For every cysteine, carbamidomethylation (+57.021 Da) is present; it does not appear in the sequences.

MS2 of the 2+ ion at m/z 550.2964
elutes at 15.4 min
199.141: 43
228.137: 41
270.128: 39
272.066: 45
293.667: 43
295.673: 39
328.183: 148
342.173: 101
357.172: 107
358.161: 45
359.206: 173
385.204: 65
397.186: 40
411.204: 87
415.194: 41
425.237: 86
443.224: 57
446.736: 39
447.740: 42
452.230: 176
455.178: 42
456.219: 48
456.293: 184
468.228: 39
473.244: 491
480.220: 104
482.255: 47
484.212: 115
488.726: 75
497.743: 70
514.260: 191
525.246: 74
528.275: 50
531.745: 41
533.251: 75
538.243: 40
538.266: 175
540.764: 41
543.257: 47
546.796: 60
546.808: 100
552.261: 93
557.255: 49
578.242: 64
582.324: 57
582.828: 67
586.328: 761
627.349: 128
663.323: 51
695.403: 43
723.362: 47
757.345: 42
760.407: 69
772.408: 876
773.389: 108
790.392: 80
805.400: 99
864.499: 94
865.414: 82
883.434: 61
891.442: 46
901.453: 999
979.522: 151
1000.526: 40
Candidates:
1) VVEWINPSR, firm
Modifications: none
Chemical formula: C50H78N14O14
Monoisotopic mass: 1098.5822 Da
Error: -3.6 ppm
Intensity explained: 56%
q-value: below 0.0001
Source protein: ISWI chromatin-remodeling complex ATPase ISW2 (ISW2, Q08773)
Residues the ladder does not order: P7-R9
Fragment annotation: 199.14: b2; 293.67: y5(2+); 328.18: b3; 342.17: y3-NH3; 359.21: y3; 397.19: VEW-H2O internal; 415.19: VEW internal; 456.22: y4-NH3; 473.24: y4; 514.26: b4; 528.28: VEWI internal; 543.26: EWIN internal; 586.33: y5; 627.35: b5; 772.41: y6; 883.43: y7-H2O; 901.45: y7; 1000.53: y8

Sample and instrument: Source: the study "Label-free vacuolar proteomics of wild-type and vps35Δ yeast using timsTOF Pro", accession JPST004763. This one is from Saccharomyces cerevisiae. Sample details: strain: BY4741; material: isolated vacuoles; genotype: vps35 deletion; time: stationary phase. For digestion, trypsin was used. Spectrometer: timsTOF Pro.